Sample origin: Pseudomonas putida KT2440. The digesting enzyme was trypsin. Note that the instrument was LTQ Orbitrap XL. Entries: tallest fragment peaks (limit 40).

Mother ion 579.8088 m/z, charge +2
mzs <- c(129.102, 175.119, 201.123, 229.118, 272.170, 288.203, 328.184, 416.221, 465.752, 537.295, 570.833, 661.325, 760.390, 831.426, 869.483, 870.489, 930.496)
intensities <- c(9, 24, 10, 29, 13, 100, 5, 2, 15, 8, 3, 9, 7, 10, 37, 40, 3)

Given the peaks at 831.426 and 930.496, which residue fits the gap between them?
A gap of 99.070 fits valine (V), residue mass 99.068.

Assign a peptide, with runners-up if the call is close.
VEVAVEKNDR [99%]

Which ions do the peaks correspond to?
b8 iso1 870.489
b8 869.483
b2 229.118
y1 175.119
y8^2 465.752
y7 831.426
a2 201.123
y5 661.325
y6 760.390
b3 328.184
y8 930.496
y7^2 416.221

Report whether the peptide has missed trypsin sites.
1 altogether: after K7.

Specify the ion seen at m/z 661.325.
The m/z 661.325 peak is y5, meaning the last 5 residues (EKNDR), charge 1+.